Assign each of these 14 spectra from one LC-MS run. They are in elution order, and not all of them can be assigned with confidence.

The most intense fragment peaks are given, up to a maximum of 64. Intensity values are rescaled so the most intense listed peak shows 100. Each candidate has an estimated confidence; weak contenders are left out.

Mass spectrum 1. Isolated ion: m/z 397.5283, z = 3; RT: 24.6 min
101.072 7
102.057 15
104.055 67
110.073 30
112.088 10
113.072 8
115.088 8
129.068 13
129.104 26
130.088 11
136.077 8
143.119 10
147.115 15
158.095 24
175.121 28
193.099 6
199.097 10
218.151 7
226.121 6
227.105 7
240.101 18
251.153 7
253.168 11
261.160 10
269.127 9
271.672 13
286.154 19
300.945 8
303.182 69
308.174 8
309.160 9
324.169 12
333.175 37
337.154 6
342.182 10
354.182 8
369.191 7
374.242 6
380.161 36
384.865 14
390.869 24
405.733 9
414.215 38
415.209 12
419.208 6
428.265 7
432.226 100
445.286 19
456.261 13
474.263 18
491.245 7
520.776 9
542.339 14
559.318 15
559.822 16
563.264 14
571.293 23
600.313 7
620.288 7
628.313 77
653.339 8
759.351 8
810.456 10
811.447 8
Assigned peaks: -
Best hit: unknown

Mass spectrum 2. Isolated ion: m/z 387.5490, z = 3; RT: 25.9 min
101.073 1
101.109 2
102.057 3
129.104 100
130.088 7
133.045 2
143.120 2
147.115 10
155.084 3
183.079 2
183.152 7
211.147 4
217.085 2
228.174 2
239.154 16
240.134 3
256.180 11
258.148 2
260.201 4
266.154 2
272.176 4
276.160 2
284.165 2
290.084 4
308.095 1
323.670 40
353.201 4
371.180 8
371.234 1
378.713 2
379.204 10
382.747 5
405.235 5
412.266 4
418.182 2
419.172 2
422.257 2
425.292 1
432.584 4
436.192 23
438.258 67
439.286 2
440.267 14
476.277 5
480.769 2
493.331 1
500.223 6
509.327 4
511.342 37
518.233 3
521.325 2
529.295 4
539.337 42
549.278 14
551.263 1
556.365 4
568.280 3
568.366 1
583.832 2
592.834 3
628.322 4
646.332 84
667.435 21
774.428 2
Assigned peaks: -
Best hit: unidentified

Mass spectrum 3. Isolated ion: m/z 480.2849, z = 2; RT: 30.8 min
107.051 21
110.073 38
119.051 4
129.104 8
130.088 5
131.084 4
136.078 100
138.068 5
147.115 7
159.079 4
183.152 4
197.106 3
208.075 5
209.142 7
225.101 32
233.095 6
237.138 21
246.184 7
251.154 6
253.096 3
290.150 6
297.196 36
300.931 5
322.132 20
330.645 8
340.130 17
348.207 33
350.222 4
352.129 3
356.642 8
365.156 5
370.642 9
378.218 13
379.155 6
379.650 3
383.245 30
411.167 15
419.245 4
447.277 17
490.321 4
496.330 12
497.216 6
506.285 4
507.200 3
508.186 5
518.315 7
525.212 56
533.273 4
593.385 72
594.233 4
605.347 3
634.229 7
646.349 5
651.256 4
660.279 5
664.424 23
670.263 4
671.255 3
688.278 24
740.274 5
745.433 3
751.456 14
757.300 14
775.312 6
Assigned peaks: 290.150 -> y2, 533.273 -> y4, 646.349 -> y5, 745.433 -> y6
Best hit: LTVLKDDR
Assignment confidence: toss-up, 50%
Lower-ranked matches: other - toss-up, 50%

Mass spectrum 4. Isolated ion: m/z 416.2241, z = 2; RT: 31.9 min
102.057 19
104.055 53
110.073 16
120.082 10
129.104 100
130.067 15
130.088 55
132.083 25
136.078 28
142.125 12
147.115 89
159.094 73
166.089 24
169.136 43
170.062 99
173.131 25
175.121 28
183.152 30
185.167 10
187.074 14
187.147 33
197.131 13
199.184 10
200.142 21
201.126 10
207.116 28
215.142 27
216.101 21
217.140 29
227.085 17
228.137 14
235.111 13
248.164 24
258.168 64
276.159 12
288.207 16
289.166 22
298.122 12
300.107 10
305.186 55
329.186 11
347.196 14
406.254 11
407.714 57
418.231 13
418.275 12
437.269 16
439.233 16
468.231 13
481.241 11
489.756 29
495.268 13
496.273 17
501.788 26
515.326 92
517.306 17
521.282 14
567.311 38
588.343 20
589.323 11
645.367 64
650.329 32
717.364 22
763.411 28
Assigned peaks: 102.057 -> Imm-E, 129.104 -> y1-H2O, 130.088 -> y1-NH3, 147.115 -> y1, 159.094 -> Imm-W, 228.137 -> internal GAV, 276.159 -> y2, 329.186 -> y3-H2O, 347.196 -> y3, 407.714 -> parent-NH3++, 418.231 -> y4, 517.306 -> y5, 588.343 -> y6, 645.367 -> y7
Best hit: WGAVAAEK
Assignment confidence: very likely, 90%

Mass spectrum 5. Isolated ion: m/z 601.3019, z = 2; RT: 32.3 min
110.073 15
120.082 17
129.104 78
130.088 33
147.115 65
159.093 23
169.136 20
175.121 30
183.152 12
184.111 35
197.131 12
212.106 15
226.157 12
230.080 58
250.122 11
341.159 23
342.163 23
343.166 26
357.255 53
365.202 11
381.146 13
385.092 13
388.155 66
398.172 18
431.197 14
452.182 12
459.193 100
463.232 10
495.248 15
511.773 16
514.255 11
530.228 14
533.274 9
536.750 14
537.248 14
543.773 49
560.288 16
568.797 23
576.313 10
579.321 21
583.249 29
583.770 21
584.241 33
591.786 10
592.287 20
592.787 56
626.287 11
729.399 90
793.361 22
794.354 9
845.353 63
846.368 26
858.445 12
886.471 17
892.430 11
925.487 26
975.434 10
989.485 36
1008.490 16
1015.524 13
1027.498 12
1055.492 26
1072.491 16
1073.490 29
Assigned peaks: 129.104 -> y1-H2O, 130.088 -> y1-NH3, 147.115 -> y1, 159.093 -> Imm-W, 357.255 -> y3, 530.228 -> internal EERD, 592.787 -> parent-NH3++, 845.353 -> b6, 886.471 -> y7, 1015.524 -> y8, 1027.498 -> a8, 1055.492 -> b8
Best hit: WEEERDPIK
Assignment confidence: toss-up, 50%
Lower-ranked matches: other - toss-up, 50%

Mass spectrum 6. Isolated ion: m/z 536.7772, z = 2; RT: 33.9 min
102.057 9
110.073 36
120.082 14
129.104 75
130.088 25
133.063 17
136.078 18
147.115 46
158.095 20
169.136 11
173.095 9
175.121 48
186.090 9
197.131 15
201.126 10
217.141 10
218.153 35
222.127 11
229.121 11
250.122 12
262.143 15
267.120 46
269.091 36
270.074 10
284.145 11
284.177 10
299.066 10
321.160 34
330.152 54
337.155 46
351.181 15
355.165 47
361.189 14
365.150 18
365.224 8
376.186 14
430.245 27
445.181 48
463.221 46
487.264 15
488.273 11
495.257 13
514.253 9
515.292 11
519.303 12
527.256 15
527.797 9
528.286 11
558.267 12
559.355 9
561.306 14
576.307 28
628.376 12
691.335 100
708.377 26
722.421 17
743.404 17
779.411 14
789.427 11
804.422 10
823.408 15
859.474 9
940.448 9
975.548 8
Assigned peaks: -
Best hit: no reliable match

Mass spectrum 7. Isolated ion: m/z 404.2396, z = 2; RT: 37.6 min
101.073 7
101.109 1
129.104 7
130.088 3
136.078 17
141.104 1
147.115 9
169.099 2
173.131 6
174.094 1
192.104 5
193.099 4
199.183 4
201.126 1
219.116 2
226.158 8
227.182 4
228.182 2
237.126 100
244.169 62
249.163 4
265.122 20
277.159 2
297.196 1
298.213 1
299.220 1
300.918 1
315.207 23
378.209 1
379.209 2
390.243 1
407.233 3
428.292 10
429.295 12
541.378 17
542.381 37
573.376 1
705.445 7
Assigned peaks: -
Best hit: none found

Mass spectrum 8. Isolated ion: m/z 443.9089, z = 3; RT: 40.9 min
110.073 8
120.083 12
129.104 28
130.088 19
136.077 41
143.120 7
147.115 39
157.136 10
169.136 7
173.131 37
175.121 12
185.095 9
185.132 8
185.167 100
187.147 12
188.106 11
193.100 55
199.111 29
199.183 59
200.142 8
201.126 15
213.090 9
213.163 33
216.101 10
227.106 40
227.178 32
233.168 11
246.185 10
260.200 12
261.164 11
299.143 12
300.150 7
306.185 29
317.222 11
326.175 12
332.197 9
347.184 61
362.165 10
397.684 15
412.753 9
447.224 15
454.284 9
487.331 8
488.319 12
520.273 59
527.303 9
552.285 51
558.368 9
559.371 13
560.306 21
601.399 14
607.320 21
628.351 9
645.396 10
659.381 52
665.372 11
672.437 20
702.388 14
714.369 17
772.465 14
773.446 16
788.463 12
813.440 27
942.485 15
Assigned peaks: -
Best hit: unidentified

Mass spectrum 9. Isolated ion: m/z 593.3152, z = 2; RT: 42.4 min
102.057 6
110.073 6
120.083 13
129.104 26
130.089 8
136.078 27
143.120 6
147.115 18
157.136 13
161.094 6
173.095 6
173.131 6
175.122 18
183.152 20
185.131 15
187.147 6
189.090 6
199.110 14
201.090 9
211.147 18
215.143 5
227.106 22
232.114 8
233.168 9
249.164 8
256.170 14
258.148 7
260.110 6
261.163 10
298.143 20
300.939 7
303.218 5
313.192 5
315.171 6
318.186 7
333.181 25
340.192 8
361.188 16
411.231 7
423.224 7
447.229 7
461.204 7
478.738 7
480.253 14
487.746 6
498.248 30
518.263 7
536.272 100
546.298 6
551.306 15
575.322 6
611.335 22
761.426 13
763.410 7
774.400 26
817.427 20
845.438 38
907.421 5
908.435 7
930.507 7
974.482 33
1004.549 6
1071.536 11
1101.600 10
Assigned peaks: -
Best hit: no peptide assigned

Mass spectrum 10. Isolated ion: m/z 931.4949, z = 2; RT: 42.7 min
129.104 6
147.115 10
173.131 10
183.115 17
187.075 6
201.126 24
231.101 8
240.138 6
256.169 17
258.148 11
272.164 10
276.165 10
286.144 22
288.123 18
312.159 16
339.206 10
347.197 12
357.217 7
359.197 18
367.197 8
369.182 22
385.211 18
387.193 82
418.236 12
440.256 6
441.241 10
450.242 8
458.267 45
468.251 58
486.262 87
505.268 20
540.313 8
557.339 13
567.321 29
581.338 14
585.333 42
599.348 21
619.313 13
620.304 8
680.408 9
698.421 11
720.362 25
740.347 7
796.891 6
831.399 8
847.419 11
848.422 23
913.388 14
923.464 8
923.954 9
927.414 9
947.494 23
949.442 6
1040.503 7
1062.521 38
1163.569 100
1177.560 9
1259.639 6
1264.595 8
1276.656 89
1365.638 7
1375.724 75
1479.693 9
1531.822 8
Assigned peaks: -
Best hit: unassigned

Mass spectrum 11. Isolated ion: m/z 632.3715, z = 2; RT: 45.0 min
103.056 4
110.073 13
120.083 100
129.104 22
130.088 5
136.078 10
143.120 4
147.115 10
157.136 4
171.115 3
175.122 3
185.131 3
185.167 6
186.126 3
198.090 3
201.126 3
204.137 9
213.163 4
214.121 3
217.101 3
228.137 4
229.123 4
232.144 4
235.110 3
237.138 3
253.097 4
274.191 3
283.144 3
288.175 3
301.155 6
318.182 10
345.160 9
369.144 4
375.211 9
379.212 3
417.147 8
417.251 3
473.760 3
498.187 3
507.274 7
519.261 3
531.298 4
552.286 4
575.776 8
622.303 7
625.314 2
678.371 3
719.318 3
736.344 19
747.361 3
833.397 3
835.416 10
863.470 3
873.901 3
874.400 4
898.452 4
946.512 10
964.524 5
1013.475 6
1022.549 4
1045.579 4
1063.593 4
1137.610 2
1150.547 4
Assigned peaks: -
Best hit: no reliable match

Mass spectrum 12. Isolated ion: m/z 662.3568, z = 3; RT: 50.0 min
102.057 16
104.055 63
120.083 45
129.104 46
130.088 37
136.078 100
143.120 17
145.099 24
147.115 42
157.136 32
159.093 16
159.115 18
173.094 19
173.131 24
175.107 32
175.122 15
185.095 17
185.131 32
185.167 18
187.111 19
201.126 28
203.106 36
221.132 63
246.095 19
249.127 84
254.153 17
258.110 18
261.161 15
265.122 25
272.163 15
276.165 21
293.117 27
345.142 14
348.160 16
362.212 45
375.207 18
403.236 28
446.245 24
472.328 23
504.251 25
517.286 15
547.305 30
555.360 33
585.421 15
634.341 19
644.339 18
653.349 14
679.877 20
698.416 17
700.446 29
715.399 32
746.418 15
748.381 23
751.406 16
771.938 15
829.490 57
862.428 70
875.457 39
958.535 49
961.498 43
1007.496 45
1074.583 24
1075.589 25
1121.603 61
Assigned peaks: -
Best hit: not identified

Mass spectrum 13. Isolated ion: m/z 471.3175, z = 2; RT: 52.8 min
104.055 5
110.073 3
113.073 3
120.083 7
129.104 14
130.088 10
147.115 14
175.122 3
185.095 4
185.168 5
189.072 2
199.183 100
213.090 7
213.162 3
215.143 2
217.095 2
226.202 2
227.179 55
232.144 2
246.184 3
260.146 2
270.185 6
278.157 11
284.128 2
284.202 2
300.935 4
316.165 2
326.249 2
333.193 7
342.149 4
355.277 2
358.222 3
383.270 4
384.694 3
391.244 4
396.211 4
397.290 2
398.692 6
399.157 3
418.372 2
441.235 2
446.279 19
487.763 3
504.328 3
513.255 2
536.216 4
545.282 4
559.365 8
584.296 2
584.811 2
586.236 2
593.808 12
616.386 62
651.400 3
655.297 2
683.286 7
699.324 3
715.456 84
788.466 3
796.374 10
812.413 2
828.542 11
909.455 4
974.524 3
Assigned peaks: -
Best hit: no peptide assigned

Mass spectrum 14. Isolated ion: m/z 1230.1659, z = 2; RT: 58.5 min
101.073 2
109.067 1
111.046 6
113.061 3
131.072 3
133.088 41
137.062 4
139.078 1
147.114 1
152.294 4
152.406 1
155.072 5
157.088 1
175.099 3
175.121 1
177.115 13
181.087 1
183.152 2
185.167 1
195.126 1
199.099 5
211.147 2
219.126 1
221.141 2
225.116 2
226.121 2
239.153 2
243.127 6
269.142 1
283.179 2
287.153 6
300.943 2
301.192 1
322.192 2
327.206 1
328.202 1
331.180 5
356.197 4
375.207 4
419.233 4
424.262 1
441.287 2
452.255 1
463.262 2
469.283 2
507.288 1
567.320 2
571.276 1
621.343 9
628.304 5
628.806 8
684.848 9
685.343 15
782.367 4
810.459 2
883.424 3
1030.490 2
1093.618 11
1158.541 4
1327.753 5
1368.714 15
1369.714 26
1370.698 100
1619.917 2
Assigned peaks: -
Best hit: unidentified

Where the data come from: The digestion used trypsin. Fragment spectra were generated by HCD and measured on Q Exactive HF-X.